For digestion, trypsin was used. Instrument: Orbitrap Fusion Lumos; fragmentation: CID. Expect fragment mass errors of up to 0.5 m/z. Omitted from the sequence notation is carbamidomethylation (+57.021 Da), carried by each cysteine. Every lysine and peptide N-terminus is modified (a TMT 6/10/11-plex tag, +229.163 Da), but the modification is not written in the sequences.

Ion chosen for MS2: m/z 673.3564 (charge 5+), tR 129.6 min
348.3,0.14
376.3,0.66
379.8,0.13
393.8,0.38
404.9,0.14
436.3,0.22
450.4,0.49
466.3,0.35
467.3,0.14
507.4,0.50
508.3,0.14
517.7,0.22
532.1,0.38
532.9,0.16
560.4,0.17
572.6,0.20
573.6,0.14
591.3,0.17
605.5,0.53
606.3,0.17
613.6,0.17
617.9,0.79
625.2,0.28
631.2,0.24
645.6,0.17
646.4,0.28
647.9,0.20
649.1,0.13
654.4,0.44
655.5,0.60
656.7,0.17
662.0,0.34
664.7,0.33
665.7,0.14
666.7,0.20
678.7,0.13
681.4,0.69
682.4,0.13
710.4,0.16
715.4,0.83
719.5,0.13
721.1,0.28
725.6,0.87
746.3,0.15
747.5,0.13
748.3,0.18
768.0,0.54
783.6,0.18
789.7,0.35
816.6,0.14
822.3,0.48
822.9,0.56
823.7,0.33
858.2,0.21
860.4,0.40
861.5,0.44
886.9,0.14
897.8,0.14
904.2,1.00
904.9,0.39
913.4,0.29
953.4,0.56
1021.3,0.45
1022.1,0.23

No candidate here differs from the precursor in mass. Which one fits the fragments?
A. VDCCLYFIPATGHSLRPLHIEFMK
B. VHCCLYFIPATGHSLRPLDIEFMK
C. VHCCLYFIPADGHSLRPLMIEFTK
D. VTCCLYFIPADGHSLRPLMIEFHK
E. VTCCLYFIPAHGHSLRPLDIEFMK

VHCCLYFIPATGHSLRPLDIEFMK, listed as B.

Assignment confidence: firm, 99%
Assignments: y1 = 376.3, y2 = 507.4, y3 = 654.4, y4 = 783.6, y11 2+ = 789.7, y12 2+ = 858.2, y12 3+ = 572.6, y13 2+ = 886.9, y16 2+ = 1021.3, y16 3+ = 681.4, y18 3+ = 768.0, y19 3+ = 822.3, y21 3+ = 913.4, b2 = 466.3, b4 2+ = 393.8, b5 2+ = 450.4, b6 2+ = 532.1, b7 2+ = 605.5, b8 2+ = 662.0, b9 2+ = 710.4, y14 3+ or b14 3+ = 625.2, b2 M+1 = 467.3, y2 M+1 = 508.3